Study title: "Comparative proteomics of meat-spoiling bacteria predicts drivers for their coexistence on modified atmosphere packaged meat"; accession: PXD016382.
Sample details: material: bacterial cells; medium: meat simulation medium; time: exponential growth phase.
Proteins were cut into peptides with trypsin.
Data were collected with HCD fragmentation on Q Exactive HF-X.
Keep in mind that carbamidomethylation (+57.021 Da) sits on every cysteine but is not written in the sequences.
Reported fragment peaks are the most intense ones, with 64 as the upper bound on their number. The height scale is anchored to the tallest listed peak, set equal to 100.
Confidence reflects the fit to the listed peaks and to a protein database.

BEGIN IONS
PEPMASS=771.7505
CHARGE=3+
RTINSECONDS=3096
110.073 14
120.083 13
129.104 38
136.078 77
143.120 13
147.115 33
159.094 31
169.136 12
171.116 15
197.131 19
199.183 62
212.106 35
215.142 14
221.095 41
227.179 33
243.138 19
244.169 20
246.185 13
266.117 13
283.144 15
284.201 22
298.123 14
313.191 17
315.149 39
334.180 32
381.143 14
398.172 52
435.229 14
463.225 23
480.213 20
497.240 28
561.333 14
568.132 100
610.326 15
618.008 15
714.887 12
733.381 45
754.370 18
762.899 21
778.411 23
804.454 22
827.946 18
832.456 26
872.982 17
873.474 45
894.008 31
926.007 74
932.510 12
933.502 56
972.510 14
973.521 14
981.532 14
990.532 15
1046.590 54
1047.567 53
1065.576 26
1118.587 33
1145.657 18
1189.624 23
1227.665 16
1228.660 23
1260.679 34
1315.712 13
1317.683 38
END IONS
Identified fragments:
mz,ion
147.115,y1
778.411,y13^2
827.946,y14^2
926.007,y16^2
990.532,y17^2
221.095,b2
334.180,b3
463.225,b4
129.104,y1-18
894.008,y16-64^2
981.532,y17-18^2
435.229,a4
110.073,immonium H
136.078,immonium Y
Hits:
1. YGIEPVVTISHYEM(ox)PLHLAK, probable, 90%
PTMs: oxidation on M14
Monoisotopic mass: 2312.1875 Da
Precursor mass error: +18.2 ppm
Bonds covered: 6 of 19
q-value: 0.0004
Order not fixed by the main ion series: Y1-G2, P5-V6, T8-A19